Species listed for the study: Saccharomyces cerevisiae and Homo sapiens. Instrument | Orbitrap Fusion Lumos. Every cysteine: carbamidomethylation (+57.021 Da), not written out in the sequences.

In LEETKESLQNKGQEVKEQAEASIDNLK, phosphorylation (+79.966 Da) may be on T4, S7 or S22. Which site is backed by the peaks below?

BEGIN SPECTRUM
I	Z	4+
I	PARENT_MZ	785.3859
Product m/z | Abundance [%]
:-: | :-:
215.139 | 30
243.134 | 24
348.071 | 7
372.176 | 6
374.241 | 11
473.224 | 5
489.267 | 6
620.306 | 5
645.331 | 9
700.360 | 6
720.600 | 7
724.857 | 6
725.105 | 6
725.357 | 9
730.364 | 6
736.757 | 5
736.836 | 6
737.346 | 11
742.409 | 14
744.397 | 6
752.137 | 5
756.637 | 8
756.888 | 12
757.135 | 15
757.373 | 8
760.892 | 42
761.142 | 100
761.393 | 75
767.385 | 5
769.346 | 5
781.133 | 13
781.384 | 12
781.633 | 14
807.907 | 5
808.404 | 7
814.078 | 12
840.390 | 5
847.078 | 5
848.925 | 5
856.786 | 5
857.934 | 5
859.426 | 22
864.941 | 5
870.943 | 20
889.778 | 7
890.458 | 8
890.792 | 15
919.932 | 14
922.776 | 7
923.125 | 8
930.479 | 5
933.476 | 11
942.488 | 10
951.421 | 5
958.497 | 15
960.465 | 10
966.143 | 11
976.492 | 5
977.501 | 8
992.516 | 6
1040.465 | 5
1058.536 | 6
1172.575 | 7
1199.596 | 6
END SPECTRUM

Compatible with b(18)^3 at 700.360, y(16)^2 at 919.932 and b(10) at 1172.575: S22. Not compatible: S7. Fits S22, not T4: b(18)^3 at 700.360, y(16)^2 at 919.932 and b(10) at 1172.575. Assigned site S22: LEETKESLQNKGQEVKEQAEAS(+79.97)IDNLK.

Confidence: very high
Peaks accounted for:
- a(2), 215.14
- b(2), 243.13
- b(3), 372.18
- y(3), 374.24
- b(4), 473.22
- y(4), 489.27
- b(18)^3, 700.36
- y(25)^4, 724.86
- y(25)^4+i, 725.11
- y(25)^4+2i, 725.36
- b(6), 730.36
- y(7)-H3PO4, 742.41
- parent-H3PO4^4, 760.89
- parent-H3PO4^4+i, 761.14
- parent-H3PO4^4+2i, 761.39
- y(6), 769.35
- parent-NH3^4, 781.13
- parent-NH3^4+i, 781.38
- parent-NH3^4+2i, 781.63
- b(14)^2, 807.91
- b(14)^2+i, 808.40
- y(7), 840.39
- b(15)-NH3^2, 848.93
- y(16)-H3PO4^2, 870.94
- y(16)^2, 919.93
- y(24)^3, 923.13
- b(8), 930.48
- y(9)-H3PO4, 942.49
- y(8)-H2O, 951.42
- y(25)^3, 966.14
- b(17)-NH3^2, 977.50
- y(9), 1040.47
- b(9), 1058.54
- b(10), 1172.58
- y(11)-H3PO4, 1199.60